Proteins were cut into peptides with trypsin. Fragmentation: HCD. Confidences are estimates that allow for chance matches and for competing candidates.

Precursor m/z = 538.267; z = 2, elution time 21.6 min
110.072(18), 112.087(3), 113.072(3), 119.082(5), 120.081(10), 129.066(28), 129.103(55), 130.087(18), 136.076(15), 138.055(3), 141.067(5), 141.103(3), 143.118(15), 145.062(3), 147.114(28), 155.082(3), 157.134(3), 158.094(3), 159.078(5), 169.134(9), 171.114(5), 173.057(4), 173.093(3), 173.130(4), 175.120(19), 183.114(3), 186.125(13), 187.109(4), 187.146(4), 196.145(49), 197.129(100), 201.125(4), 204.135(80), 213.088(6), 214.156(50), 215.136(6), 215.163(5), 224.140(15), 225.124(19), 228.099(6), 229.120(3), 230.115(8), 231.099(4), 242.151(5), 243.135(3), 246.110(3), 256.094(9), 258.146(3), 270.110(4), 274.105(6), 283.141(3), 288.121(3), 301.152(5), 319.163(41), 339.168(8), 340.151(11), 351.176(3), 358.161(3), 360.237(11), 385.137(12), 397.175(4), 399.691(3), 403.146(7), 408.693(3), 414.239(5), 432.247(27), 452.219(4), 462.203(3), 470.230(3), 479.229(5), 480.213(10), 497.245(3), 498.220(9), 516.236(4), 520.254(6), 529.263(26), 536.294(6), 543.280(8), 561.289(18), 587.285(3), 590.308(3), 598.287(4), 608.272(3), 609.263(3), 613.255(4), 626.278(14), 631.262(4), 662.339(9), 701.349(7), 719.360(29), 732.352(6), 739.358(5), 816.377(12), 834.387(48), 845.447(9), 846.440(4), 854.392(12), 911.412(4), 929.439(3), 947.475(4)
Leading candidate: QIDGTELDGK
How sure: 0.99
Mods: none; Calculated monoisotopic mass: 1074.5193 Da; Share of listed intensity explained: 59%; Backbone bonds with an ion: 9 of 9; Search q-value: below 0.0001; Observed mass: 1074.519 Da; Order taken from the database: none
Annotation:
  204.135 y2
  129.103 y1-H2O
  214.156 a2
  834.387 y8
  319.163 y3
  719.360 y7
  147.114 y1
  432.247 y4
  529.263 precursor-H2O(2+)
  225.124 b2-NH3
  561.289 y5
  130.087 y1-NH3
  224.140 b2-H2O
  626.278 b6-H2O
  186.125 y2-H2O
  816.377 y8-H2O
  854.392 b8-H2O
  340.151 b3-NH3
  662.339 y6
  498.220 b5-NH3
  256.094 internal DGT-H2O
  543.280 y5-H2O
  339.168 b3-H2O
  701.349 y7-H2O
  403.146 internal DGTE
  274.105 internal DGT
  213.088 internal TE-H2O
  141.067 internal GT-H2O
  242.151 b2
  159.078 internal GT
  301.152 y3-H2O
  414.239 y4-H2O
  397.175 b4-NH3
  187.109 y2-NH3
  231.099 internal TE
  173.057 internal DG
  947.475 y9
  201.125 internal ID-CO
  270.110 internal GTE-H2O
  911.412 b9-H2O
  145.062 internal DG-CO
  243.135 internal EL
  351.176 y7-H2O(2+)
  408.693 y8-H2O(2+)
  358.161 internal ELD
  229.120 internal ID
  288.121 internal GTE